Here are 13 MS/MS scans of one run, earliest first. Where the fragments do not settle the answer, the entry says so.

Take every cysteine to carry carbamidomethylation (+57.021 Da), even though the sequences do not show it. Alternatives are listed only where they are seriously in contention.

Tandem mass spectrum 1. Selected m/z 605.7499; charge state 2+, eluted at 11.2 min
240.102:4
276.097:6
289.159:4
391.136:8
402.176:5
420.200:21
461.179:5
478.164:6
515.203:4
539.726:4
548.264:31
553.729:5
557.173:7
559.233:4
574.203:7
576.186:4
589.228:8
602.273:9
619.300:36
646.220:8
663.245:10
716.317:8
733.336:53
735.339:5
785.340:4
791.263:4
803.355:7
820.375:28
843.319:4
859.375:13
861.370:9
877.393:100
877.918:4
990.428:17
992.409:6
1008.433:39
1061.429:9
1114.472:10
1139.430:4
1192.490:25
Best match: SDMGSNAQMNR, 99%
PTMs: none
Monoisotopic mass: 1209.4867 Da
Fragment matches: y2 289.159 | y3 420.200 | y4 548.264 | y5 619.300 | y6 733.336 | y7 820.375 | y8 877.393 | y9 1008.433 | b4 391.136 | b5 478.164 | b7 663.245 | y5-NH3 602.273 | y6-NH3 716.317 | y7-NH3 803.355 | y7-NH3²⁺ 402.176 | y8-H2O 859.375 | y9-H2O 990.428 | y10-NH3²⁺ 553.729 | b6-H2O 574.203 | b7-NH3 646.220

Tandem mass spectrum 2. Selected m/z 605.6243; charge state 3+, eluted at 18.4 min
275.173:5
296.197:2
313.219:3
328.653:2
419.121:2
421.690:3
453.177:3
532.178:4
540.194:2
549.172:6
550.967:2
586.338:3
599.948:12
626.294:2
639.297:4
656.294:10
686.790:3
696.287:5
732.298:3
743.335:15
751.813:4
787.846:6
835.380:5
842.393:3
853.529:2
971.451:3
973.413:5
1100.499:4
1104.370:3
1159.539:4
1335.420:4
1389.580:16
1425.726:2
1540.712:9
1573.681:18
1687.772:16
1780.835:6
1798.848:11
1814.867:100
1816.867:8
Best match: KIAICEEEVSHEDAGK, 99%
PTMs: only the fixed ones
Monoisotopic mass: 1813.8516 Da
Fragment matches: y3 275.173 | y6 656.294 | y6²⁺ 328.653 | y7 743.335 | y8 842.393 | y9 971.451 | y10 1100.499 | y12 1389.580 | y13²⁺ 751.813 | y14 1573.681 | b3 313.219 | b5 586.338 | b13 1540.712 | y15-NH3²⁺ 835.380 | b3-NH3 296.197 | precursor-NH3³⁺ 599.948 | precursor 1814.867 | int(CEE) 419.121

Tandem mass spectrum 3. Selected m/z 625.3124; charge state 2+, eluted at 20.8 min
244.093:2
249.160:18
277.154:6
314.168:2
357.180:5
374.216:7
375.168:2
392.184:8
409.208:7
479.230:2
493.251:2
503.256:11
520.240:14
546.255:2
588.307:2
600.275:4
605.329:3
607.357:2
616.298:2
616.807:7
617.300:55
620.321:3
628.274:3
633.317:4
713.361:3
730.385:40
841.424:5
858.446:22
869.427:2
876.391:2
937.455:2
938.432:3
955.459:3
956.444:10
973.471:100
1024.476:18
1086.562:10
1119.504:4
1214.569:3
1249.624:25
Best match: YIDQLNEAQR, 99%
PTMs: none
Monoisotopic mass: 1248.6099 Da
Fragment matches: y3 374.216 | y4 503.256 | y5 617.300 | y6 730.385 | y7 858.446 | y8 973.471 | y9 1086.562 | b2 277.154 | b3 392.184 | b4 520.240 | b5 633.317 | y5-NH3 600.275 | y6-NH3 713.361 | y6-NH3²⁺ 357.180 | y7-NH3 841.424 | y8-H2O 955.459 | y8-NH3 956.444 | a2 249.160 | a5 605.329 | precursor-H2O²⁺ 616.298 | precursor-NH3²⁺ 616.807 | precursor 1249.624 | int(DQ) 244.093

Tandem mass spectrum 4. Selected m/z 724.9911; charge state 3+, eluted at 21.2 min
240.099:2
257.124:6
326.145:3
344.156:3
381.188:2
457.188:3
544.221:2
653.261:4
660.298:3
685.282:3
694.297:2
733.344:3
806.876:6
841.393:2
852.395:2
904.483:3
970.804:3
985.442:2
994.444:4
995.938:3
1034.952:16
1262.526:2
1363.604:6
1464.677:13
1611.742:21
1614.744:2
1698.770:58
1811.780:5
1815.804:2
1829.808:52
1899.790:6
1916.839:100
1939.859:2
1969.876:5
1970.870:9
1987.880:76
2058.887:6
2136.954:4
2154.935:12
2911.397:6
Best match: NAASMSFTTNEDTGANETRR, 90%
PTMs: none
Monoisotopic mass: 2171.9502 Da
Fragment matches: y13 1464.677 | y14 1611.742 | y15 1698.770 | y16 1829.808 | y17 1916.839 | y18 1987.880 | y18²⁺ 994.444 | b3 257.124 | b4 344.156 | y16-H2O 1811.780 | y18-H2O 1969.876 | y18-NH3 1970.870 | y18-H2O²⁺ 985.442 | b3-NH3 240.099 | b4-H2O 326.145 | b5-H2O 457.188 | b6-H2O 544.221

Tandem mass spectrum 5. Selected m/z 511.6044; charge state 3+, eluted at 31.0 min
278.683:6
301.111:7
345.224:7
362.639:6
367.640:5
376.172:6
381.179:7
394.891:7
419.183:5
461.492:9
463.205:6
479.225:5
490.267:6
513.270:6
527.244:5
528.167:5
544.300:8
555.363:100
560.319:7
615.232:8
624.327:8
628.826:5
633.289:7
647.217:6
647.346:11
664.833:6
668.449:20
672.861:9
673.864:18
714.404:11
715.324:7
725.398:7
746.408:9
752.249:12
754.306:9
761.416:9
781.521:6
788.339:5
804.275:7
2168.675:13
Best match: WVCTSGKPEDLLK, 90%
PTMs: only the fixed ones
Monoisotopic mass: 1531.7705 Da
Fragment matches: y6 714.404 | y10²⁺ 544.300 | y11²⁺ 624.327 | y12²⁺ 673.864

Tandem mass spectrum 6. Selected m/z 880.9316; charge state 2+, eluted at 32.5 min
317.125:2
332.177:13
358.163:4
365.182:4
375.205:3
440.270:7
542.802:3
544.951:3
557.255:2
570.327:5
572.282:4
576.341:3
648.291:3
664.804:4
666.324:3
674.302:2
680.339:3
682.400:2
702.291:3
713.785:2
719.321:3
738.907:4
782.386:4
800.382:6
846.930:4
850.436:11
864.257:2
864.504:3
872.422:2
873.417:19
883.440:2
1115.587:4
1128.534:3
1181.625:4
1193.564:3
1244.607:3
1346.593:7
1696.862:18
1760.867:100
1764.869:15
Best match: AM[+15.9949]LANMACSLIEHKR, 55%; AMLANM[+15.9949]ACSLIEHKR, 35%
Fragment matches (best match): y3 440.270 | y5 682.400 | y10 1244.607 | b6 648.291 | b7 719.321 | y7-H2O 864.504 | b7-NH3 702.291 | precursor-NH3²⁺ 872.422 | precursor 1760.867

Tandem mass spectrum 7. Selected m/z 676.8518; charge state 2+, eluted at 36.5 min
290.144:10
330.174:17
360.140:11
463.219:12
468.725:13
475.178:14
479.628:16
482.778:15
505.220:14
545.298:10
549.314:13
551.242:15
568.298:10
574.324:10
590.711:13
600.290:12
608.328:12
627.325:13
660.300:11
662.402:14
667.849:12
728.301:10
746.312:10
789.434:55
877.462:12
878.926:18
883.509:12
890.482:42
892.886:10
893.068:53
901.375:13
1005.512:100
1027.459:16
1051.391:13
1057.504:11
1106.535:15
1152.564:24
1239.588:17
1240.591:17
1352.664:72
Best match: ISFDTETEVALK, 90%
PTMs: none
Monoisotopic mass: 1351.6871 Da
Fragment matches: y7 789.434 | y8 890.482 | y9 1005.512 | y10 1152.564 | y11 1239.588 | b4 463.219 | precursor-H2O²⁺ 667.849 | int(ETE) 360.140 | y11 13C 1240.591

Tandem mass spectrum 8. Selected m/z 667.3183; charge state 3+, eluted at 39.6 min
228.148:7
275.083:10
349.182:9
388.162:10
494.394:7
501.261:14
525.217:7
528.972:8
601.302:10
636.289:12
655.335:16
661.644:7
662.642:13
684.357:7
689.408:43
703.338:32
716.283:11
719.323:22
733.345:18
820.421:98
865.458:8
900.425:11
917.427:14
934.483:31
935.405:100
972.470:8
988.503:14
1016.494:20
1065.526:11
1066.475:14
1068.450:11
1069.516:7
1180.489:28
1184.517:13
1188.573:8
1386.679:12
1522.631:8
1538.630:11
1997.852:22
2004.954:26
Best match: KVENFDSDMNMNIIMAK, 90%
PTMs: none
Monoisotopic mass: 1998.9213 Da
Fragment matches: y6 689.408 | y8 934.483 | y9 1065.526 | b6 733.345 | b8 935.405 | b10 1180.489 | b5-NH3 601.302 | b9-NH3²⁺ 525.217 | precursor-NH3³⁺ 661.644

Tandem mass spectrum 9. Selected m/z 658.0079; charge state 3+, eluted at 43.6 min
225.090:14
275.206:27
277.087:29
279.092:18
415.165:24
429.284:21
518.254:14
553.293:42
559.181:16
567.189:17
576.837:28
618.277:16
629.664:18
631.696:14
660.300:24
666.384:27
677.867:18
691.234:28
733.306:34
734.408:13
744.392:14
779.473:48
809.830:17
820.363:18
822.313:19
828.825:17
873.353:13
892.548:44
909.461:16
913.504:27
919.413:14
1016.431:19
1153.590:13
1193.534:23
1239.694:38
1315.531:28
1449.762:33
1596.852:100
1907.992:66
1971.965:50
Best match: M[+15.9949]EVELDSPYILLYDKK, 99%
PTMs: oxidation on M1
Monoisotopic mass: 1970.9911 Da
Fragment matches: y2 275.206 | y4 553.293 | y5 666.384 | y6 779.473 | y7 892.548 | y9²⁺ 576.837 | y10 1239.694 | y11²⁺ 677.867 | y12²⁺ 734.408 | y13 1596.852 | b2 277.087 | b5 618.277 | b6 733.306 | b10 1193.534

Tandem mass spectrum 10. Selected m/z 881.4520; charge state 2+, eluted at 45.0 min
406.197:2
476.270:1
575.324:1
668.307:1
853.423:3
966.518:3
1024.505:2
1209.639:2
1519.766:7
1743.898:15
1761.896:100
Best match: EIYFDKLDYVLDTK, 90%
PTMs: none
Monoisotopic mass: 1760.8873 Da
Fragment matches: y4 476.270 | y7 853.423 | y8 966.518 | y10 1209.639 | y12 1519.766 | b3 406.197 | b8 1024.505 | precursor 1761.896

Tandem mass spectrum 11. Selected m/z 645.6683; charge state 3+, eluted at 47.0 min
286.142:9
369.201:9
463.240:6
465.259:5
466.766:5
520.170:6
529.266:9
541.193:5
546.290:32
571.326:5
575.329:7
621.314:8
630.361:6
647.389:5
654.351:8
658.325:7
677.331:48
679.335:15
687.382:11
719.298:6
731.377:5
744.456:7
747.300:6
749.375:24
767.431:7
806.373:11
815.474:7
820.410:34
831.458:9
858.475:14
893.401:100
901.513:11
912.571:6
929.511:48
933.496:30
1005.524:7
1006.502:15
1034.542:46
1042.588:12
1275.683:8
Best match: KFPSIAVDAISEMGDNLK, 90%
PTMs: none
Monoisotopic mass: 1933.9819 Da
Fragment matches: y5 546.290 | y6 677.331 | y7 806.373 | y8 893.401 | b8 858.475 | b9 929.511 | b9²⁺ 465.259 | b10 1042.588 | y5-NH3 529.266 | a9 901.513 | int(AVD) 286.142

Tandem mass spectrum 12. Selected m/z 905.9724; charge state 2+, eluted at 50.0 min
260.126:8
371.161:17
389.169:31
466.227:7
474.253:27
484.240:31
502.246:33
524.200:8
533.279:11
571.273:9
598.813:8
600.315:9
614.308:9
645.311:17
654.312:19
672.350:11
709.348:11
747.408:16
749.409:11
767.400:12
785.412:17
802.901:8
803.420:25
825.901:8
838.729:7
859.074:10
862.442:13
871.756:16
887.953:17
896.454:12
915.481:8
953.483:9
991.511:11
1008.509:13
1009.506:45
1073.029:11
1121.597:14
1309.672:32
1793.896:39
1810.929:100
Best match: TADTISTIFNTLQTER, 90%
PTMs: none
Monoisotopic mass: 1809.9109 Da
Fragment matches: y6 747.408 | y8 1008.509 | y9 1121.597 | y11 1309.672 | b4 389.169 | b5 502.246 | b8 803.420 | b4-H2O 371.161 | b5-H2O 484.240 | b6-H2O 571.273 | b8-H2O 785.412 | a3 260.126 | a5 474.253 | precursor 1810.929

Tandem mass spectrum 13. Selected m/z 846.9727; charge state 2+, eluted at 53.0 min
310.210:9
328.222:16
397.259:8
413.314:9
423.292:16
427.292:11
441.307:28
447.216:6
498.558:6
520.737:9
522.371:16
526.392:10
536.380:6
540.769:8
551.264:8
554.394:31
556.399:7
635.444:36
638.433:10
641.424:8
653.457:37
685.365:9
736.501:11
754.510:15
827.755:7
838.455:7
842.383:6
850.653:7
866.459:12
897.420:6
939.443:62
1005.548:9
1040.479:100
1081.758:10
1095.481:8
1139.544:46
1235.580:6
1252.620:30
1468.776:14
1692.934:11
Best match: LITILVTPFTTCSAR, 90%
PTMs: only the fixed ones
Monoisotopic mass: 1691.9280 Da
Fragment matches: y7 842.383 | y8 939.443 | y9 1040.479 | y9²⁺ 520.737 | y10 1139.544 | y11 1252.620 | b3 328.222 | b4 441.307 | b5 554.394 | b6 653.457 | b7 754.510 | b3-H2O 310.210 | b4-H2O 423.292 | b5-H2O 536.380 | b6-H2O 635.444 | b7-H2O 736.501 | a4 413.314 | a5 526.392 | precursor-NH3²⁺ 838.455 | precursor 1692.934 | int(TILV) 427.292

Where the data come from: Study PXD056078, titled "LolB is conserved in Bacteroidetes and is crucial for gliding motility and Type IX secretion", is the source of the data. The sample derives from Flavobacterium johnsoniae. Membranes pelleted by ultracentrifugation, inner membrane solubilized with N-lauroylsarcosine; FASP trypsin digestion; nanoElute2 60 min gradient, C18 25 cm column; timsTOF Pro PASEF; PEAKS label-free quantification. Proteolysis was carried out with trypsin. Mass spectrometer: timsTOF Pro.